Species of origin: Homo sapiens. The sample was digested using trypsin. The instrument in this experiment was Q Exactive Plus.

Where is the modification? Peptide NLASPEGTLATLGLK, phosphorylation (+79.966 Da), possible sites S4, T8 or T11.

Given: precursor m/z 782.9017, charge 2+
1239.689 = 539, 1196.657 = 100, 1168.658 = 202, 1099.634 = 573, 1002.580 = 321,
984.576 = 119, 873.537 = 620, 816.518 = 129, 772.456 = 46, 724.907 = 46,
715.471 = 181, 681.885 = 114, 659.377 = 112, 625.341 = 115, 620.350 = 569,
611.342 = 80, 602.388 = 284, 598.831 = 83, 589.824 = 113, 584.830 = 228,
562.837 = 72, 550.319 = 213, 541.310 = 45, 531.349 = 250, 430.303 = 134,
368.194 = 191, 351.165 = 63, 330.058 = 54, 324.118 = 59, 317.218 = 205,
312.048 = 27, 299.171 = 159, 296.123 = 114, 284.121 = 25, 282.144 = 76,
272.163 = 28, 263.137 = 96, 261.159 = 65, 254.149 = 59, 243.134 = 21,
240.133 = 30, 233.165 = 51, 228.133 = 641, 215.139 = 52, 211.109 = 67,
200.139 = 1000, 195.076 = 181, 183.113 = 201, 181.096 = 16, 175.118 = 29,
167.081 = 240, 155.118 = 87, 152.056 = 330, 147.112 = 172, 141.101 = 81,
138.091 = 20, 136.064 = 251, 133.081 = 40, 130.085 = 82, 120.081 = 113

S4 accounts for y9 at 873.537, y10 at 1002.580 and y11 at 1099.634, which T8 cannot do. A modification at S4 accounts for y9 at 873.537, y10 at 1002.580 and y11 at 1099.634, whereas one at T11 does not. NLAS(ph)PEGTLATLGLK, with S4 as the site.

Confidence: 0.99
Annotation:
y1-NH3: 130.085
y1: 147.112
a2: 200.139
b2-NH3: 211.109
int(TL): 215.139
b2: 228.133
b3-NH3: 282.144
b3: 299.171
y3: 317.218
b4-H3PO4: 368.194
y4: 430.303
y5: 531.349
y11-H2O²⁺: 541.310
y11²⁺: 550.319
y12-H3PO4²⁺: 584.830
y6: 602.388
y13-H3PO4²⁺: 620.350
y7: 715.471
y8: 816.518
y9: 873.537
y10-H2O: 984.576
y10: 1002.580
y11: 1099.634
y12-H3PO4: 1168.658
y13-H3PO4: 1239.689